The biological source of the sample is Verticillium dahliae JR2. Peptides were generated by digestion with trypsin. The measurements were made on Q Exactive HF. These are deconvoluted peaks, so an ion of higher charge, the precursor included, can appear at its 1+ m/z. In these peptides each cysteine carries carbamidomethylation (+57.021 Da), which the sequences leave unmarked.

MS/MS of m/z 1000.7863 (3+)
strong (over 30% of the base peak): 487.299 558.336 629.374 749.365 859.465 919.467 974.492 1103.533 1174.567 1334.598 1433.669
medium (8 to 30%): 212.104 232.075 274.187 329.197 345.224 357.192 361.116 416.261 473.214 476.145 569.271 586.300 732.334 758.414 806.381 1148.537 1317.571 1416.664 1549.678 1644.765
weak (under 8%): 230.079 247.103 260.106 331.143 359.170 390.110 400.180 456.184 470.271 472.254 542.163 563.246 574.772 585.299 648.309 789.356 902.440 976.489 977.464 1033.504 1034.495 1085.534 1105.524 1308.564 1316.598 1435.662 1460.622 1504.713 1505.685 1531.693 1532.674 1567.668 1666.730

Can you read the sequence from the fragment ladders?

The neutral mass calculated from the precursor m/z 1000.7863 and charge 3+ is 2999.337 Da.

y series, read from the C-terminus, starting from water plus a proton (19.018):
y2 274.187: +255.169 = a gap (could be R + V, in either order)
y3 345.224: +71.037 = A
y4 416.261: +71.037 = A
y5 487.299: +71.038 = A
y6 558.336: +71.037 = A
y7 629.374: +71.038 = A
y8 758.414: +129.040 = E
y9 859.465: +101.051 = T
y10 974.492: +115.027 = D
y11 1103.533: +129.041 = E
y12 1174.567: +71.034 = A
y13 1334.598: +160.031 = C(+57.02)
y14 1433.669: +99.071 = V
y15 1504.713: +71.044 = A
Final y -> MH+: 1495.63 = residues left unassigned

b ladder as read from the N-terminus, with a proton (1.007) as the base:
b2 212.104: +211.097 = a gap (could be N + P, in either order)
b4 473.214: +261.110 = a gap (could be F + N, in either order)
b5 586.300: +113.086 = L/I
b6 749.365: +163.065 = Y
b7 806.381: +57.016 = G
b8 919.467: +113.086 = L/I
b9 1033.504: +114.037 = N
b10 1148.537: +115.033 = D
b11 1308.564: +160.027 = C(+57.02)
b ion 1567.668: +259.104 = a gap (could be C(+57.02) + V, or M + Q, in either order)

Across the two ladders, b 1308.564 to the complement of y 1504.713: 188.07 = a gap (could be G + M, or S + T, in either order)

What the steps support is [gap 211.097][gap 261.110]LYGLNDC[gap 188.07]AVCAEDTEAAAAA[gap 255.169]; they leave the rest open. Any L could be I.

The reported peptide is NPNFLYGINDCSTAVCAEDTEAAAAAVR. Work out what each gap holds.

The gap of 211.097 is NP, calculated 211.096.
The gap of 261.110 is NF, calculated 261.111.
The gap of 188.07 is ST, calculated 188.080.
The gap of 255.169 is VR, calculated 255.170.
Total: 2999.339 Da calculated, 2999.337 Da from the precursor.

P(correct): 0.99
Ions assigned:
274.187,y2+
345.224,y3+
416.261,y4+
487.299,y5+
558.336,y6+
629.374,y7+
758.414,y8+
859.465,y9+
974.492,y10+
1103.533,y11+
1174.567,y12+
1334.598,y13+
1433.669,y14+
1504.713,y15+
212.104,b2+
473.214,b4+
586.300,b5+
749.365,b6+
806.381,b7+
919.467,b8+
1033.504,b9+
1148.537,b10+
1308.564,b11+
1567.668,b14+
470.271,y5-NH3+
1085.534,y11-H2O+
1316.598,y13-H2O+
1317.571,y13-NH3+
456.184,b4-NH3+
569.271,b5-NH3+
732.334,b6-NH3+
789.356,b7-NH3+
902.440,b8-NH3+
1549.678,b14-H2O+
230.079,internal ND
232.075,internal CA
260.106,internal VC
331.143,internal AVC
359.170,internal PNF
361.116,internal CAE
390.110,internal NDC
400.180,internal GIND
472.254,internal PNFL
476.145,internal CAED